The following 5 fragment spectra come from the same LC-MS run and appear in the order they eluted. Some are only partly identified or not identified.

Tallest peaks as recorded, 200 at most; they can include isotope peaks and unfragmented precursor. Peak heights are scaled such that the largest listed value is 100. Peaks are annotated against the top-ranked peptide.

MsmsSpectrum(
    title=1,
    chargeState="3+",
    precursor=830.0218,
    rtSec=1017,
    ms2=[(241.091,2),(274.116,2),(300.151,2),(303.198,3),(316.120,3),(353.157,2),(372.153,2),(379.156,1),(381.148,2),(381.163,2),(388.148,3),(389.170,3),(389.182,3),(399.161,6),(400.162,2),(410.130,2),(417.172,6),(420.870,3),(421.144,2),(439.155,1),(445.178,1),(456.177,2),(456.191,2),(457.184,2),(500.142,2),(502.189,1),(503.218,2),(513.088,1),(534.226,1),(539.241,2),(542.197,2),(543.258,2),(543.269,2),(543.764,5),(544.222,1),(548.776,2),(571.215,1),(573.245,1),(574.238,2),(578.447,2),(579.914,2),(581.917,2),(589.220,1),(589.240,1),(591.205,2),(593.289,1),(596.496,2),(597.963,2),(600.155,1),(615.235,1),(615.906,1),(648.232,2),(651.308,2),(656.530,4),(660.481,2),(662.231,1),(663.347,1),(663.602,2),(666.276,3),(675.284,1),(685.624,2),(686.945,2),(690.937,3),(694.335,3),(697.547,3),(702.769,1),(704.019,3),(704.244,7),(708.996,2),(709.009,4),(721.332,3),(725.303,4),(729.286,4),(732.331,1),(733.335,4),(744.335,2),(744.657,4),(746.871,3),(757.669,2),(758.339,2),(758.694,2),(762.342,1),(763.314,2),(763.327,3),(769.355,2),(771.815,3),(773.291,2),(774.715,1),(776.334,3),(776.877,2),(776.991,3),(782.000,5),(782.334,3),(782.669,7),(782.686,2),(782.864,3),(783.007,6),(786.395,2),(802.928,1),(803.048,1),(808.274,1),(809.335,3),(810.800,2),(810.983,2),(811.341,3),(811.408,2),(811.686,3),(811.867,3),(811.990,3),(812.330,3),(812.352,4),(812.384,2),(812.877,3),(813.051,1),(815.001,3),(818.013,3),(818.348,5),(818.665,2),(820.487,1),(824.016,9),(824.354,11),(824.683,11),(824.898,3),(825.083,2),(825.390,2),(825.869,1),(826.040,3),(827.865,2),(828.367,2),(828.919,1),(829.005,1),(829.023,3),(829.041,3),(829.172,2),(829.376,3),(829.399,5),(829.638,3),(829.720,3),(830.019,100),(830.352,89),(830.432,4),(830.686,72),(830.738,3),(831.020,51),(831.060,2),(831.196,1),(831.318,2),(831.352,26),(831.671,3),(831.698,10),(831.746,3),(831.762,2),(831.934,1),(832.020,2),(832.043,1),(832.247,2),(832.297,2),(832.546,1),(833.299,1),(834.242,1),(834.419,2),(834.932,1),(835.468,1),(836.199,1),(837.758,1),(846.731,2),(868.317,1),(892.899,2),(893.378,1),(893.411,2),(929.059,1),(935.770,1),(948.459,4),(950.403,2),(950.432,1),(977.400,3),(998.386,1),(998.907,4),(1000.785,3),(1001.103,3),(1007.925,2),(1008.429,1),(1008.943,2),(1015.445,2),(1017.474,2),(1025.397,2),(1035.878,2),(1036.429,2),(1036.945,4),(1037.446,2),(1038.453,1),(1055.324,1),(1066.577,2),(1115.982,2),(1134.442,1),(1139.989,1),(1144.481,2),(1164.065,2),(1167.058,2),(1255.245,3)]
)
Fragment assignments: y_3 +VGK (303.198), y_7 (663.347), y_10 +GGG (834.419), y_12 +GG (948.459), y_13^2 +H (543.258), y_16^2 +YNT (732.331), y_17^2 +T (782.864), y_19^2 +YG (892.899), y_20^2 +D (950.403), y_21^2 +D (1007.925), y_22^2 +G (1036.429), y_26^3 (782.000), b_5 (316.120), b_6 +T (417.172), b_8 +GD (589.220), b_9 +D (704.244), b_12 +YGT (1025.397), y_21-H2O^2 (998.907), b_4-H2O (241.091), b_6-H2O (399.161), b_7-H2O (456.177), b_8-H2O (571.215), b_26-NH3^2 (1134.442), prec-H2O^3 (824.016), prec^3 (830.019), internal NTH (353.157), internal TYN (379.156), b_6-H2O iso1 (400.162), y_26^3 iso1 (782.334), y_26^3 iso2 (782.669), y_26^3 iso3 (783.007), prec-H2O^3 iso1 (824.354), prec-H2O^3 iso2 (824.683), prec^3 iso1 (830.352), prec^3 iso2 (830.686), prec^3 iso3 (831.020), y_21^2 iso1 (1008.429)
Candidate peptides:
* GSGGGTGDDYGTYNTHGGGGGMTGAVGK (confidence 90%)

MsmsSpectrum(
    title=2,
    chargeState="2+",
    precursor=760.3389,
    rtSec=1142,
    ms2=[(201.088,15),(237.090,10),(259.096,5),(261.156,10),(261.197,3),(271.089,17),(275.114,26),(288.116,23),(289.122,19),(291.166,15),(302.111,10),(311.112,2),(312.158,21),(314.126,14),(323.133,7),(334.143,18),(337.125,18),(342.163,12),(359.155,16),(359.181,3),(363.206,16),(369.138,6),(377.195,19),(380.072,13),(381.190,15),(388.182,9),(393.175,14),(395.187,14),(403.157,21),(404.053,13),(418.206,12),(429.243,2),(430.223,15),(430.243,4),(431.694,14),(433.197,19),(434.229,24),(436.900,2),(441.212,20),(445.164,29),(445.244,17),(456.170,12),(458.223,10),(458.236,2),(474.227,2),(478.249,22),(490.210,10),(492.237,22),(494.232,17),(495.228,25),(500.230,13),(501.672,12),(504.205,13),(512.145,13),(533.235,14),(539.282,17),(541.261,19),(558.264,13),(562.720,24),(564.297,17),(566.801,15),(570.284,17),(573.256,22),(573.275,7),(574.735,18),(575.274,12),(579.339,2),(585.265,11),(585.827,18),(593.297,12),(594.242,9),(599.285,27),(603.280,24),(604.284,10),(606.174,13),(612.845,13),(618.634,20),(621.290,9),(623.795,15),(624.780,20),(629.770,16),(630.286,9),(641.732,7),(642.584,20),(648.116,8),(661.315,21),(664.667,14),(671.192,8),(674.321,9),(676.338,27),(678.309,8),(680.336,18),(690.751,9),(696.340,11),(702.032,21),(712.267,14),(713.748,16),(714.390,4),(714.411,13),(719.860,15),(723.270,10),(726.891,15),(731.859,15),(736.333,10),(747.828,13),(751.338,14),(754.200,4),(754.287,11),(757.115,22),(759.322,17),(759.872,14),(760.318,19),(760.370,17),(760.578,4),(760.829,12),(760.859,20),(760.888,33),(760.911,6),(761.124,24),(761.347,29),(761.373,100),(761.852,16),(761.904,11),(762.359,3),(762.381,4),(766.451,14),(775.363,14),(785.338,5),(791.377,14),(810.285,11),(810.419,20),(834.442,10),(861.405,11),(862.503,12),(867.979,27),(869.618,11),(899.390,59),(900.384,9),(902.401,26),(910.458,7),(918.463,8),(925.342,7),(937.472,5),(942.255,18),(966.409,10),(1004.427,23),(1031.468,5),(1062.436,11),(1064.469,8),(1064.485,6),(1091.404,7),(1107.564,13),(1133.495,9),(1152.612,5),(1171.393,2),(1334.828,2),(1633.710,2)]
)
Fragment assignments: y_3 +TEK (377.195), y_4 +G (434.229), y_7 +GMY (785.338), y_7^2 (393.175), y_9 +GG (899.390), y_10 +Y (1062.436), y_11 +A (1133.495), b_5 (458.223), b_6 +Y (621.290), b_7 +G (678.309), b_3-H2O (312.158), b_6-H2O (603.280), prec-H2O^2 (751.338), b_6-H2O iso1 (604.284)
Candidate peptides:
* VTEGAYGGGMYGTEK (confidence 30%)
* another sequence or form (confidence 70%)

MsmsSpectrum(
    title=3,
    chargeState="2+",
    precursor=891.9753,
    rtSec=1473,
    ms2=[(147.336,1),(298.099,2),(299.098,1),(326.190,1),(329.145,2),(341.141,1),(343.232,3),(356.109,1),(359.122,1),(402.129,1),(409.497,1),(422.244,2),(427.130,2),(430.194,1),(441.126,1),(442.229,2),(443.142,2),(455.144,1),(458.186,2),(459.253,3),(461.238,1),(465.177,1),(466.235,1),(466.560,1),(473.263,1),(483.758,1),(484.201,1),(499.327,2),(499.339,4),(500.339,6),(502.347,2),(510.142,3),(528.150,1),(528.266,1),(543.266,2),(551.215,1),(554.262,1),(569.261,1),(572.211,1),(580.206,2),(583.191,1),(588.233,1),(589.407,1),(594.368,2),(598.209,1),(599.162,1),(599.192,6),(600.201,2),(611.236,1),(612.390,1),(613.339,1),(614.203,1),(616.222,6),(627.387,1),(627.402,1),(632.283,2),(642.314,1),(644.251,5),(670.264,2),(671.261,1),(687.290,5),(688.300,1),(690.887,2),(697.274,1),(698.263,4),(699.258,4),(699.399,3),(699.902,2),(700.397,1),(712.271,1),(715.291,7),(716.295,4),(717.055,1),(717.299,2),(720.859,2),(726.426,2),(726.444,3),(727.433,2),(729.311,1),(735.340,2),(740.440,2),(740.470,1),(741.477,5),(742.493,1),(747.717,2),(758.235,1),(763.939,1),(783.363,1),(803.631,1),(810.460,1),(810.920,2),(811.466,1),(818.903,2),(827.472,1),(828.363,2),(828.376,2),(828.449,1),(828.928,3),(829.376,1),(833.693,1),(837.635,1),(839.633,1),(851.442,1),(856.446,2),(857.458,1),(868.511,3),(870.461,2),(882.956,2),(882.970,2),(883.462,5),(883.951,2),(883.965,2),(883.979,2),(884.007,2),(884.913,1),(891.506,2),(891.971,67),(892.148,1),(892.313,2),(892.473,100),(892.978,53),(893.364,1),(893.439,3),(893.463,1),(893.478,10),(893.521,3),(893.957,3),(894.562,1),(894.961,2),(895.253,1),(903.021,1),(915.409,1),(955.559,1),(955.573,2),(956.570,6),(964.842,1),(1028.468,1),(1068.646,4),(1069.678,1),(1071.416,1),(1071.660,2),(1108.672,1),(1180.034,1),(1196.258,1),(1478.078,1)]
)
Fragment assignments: y_3 +PVK (343.232), y_4 +R (499.339), y_5 +Q (627.402), y_6 +I (740.470), y_8 +SQ (955.573), y_9 +I (1068.646), y_15^2 (856.446), b_6 (616.222), b_7 +V (715.291), b_8 +I (828.376), b_9 +S (915.409), b_13^2 (720.859), b_15^2 +PV (818.903), b_6-H2O (598.209), b_6-NH3 (599.192), b_7-H2O (697.274), b_7-NH3 (698.263), prec-H2O^2 (882.970), prec-NH3^2 (883.462), prec^2 (891.971), internal DNV (329.145), internal EDN (359.122), internal DNVI (442.229), internal EDNV (458.186), b_6-NH3 iso1 (600.201), b_7 iso1 (716.295), b_7 iso2 (717.299), b_8 iso1 (829.376), prec-NH3^2 iso1 (883.965), prec^2 iso1 (892.473), prec^2 iso2 (892.978)
Candidate peptides:
* AGEEDNVISQIQRPVK (confidence 99%)

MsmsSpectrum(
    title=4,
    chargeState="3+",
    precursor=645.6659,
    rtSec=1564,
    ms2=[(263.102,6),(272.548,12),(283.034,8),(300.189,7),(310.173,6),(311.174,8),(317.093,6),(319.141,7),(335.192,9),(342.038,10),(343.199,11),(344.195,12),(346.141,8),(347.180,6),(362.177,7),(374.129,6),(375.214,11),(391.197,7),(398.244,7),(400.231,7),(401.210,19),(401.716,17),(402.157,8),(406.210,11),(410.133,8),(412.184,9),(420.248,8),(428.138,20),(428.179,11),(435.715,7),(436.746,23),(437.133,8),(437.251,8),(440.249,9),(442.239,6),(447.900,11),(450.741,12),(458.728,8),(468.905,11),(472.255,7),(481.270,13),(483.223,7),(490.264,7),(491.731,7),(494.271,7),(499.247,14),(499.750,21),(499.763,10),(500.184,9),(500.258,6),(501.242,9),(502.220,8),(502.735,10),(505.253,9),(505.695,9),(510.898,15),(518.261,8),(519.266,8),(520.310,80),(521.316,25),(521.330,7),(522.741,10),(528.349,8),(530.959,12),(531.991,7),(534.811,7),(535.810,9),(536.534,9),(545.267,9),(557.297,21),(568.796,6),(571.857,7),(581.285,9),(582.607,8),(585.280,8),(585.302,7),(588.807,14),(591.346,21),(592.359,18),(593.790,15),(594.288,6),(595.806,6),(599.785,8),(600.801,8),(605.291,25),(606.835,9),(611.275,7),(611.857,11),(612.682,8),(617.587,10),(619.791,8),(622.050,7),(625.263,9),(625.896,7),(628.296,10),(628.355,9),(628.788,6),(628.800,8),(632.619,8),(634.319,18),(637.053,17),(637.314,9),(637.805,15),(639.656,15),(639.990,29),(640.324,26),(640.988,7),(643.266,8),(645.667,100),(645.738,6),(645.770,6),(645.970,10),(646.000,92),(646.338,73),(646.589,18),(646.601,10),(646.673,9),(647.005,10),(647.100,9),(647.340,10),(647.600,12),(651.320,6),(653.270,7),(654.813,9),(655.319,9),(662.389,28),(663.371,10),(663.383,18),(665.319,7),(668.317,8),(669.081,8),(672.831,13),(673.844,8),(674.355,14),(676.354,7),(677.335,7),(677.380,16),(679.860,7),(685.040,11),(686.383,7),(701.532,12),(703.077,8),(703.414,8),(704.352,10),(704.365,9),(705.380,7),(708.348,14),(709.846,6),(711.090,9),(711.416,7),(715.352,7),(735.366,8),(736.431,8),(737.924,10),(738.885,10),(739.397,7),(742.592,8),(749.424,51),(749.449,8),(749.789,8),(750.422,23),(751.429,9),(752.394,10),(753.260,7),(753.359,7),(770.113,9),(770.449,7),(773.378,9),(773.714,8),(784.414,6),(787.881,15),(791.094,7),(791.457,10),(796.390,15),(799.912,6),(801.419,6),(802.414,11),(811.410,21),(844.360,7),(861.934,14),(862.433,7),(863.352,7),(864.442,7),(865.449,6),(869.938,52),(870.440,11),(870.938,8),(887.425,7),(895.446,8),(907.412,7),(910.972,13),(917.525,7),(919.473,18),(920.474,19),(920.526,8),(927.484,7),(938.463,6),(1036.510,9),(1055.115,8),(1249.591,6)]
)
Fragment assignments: y_2 +YK (310.173), y_4 +PI (520.310), y_5 +A (591.346), y_6 +A (662.389), y_7 +S (749.424), y_7^2 (375.214), y_8 +D (864.442), y_10^2 +NG (518.261), y_12 +DV (1249.591), y_14^2 +KV (738.885), y_15^2 +D (796.390), y_16^2 +F (869.938), y_17^2 +V (919.473), b_3 +PVF (344.195), b_6 +DKV (686.383), b_7 +D (801.419), b_7^2 (401.210), b_8^2 +V (450.741), b_11^2 +NGD (593.790), b_12^2 +S (637.314), b_13^2 +A (672.831), b_14^2 +A (708.348), y_15-NH3^2 (787.881), y_17-NH3^2 (910.972), b_8-NH3^2 (442.239), b_9-NH3^2 (499.247), b_11-NH3^2 (585.280), b_12-H2O^2 (628.296), b_12-NH3^2 (628.788), prec-H2O^3 (639.656), prec-NH3^3 (639.990), prec^3 (645.667), internal DKV (343.199), internal NGDS (374.129), internal FDK (391.197), internal VFDK (490.264), y_4 iso1 (521.316), b_11^2 iso1 (594.288), b_12-H2O^2 iso1 (628.800), prec-NH3^3 iso1 (640.324), y_7 iso1 (750.422), y_7 iso2 (751.429), y_8 iso1 (865.449), y_16^2 iso1 (870.440), y_16^2 iso2 (870.938)
Candidate peptides:
* PVFDKVDVNGDSAAPIYK (confidence 99%)

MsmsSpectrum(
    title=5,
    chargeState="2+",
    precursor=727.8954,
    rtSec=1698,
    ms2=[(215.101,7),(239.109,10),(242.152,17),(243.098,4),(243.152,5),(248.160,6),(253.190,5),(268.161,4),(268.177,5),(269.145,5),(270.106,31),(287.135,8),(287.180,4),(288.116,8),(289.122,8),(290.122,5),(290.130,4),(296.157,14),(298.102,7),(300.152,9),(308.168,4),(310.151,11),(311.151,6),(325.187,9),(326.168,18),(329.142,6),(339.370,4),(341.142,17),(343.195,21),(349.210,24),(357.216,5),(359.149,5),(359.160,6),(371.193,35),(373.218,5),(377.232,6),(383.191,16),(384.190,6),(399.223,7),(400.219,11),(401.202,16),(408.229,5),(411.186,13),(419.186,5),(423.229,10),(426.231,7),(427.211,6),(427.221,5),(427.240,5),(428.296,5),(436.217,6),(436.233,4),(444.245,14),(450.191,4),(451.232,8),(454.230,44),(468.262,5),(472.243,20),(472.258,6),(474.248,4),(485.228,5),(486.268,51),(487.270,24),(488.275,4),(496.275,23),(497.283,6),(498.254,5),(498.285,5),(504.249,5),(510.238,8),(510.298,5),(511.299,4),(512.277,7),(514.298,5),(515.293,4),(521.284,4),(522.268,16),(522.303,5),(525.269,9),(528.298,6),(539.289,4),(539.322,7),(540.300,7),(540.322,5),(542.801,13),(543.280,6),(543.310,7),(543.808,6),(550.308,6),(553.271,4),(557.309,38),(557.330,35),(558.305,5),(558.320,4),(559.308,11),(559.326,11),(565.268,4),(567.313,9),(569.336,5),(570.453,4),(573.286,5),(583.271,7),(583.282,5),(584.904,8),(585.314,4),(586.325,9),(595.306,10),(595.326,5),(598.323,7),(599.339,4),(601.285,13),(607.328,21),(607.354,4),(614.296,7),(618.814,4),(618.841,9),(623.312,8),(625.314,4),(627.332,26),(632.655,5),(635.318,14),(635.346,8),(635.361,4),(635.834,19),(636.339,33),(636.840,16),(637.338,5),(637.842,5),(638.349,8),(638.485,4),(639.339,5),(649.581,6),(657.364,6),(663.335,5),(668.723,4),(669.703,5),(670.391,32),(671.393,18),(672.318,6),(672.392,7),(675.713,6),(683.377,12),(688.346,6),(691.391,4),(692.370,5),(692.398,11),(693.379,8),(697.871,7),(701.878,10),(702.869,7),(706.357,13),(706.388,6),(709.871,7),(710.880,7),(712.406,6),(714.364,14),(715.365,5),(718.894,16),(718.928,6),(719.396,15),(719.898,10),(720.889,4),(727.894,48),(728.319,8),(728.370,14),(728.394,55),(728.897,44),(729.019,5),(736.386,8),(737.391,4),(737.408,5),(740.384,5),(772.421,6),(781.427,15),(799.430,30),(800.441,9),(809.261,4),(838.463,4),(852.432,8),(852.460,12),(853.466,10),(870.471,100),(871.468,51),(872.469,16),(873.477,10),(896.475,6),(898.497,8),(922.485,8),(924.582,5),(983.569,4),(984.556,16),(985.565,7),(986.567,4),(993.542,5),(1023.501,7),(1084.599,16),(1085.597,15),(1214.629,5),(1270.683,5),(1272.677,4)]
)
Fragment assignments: y_2 +TK (248.160), y_3 +T (349.210), y_4 +H (486.268), y_5 +A (557.309), y_6 +I (670.391), y_7 +E (799.430), y_7^2 (400.219), y_8 +A (870.471), y_9 +I (983.569), y_10 +T (1084.599), y_10^2 (542.801), y_11^2 +E (607.328), y_12 +G (1270.683), y_12^2 (635.834), y_13^2 +I (692.370), b_3 +AIG (242.152), b_4 +E (371.193), b_5 +T (472.243), b_9 (898.497), y_4-H2O (468.262), y_5-H2O (539.289), y_7-H2O (781.427), y_8-H2O (852.460), y_8-NH3^2 (427.221), y_11-H2O^2 (598.323), y_12-NH3^2 (627.332), y_13-H2O^2 (683.377), b_5-H2O (454.230), b_6-H2O (567.313), b_7-H2O (638.349), b_12-H2O^2 (595.306), a_5 (444.245), prec-H2O^2 (718.894), prec^2 (727.894), internal AHT (310.151), internal IGET (401.202), internal EIAH (451.232), y_4 iso1 (487.270), y_4 iso2 (488.275), y_6 iso1 (671.393), y_6 iso2 (672.392), prec-H2O^2 iso1 (719.396), prec-H2O^2 iso2 (719.898), prec^2 iso1 (728.394), prec^2 iso2 (728.897), y_8-H2O iso1 (853.466), y_8 iso1 (871.468), y_8 iso2 (872.469), y_8 iso3 (873.477), y_10 iso1 (1085.597)
Candidate peptides:
* AIGETIAEIAHTTK (confidence 99%)

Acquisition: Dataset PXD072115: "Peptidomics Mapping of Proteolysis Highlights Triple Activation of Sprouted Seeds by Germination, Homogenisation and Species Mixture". These spectra were measured on timsTOF Pro.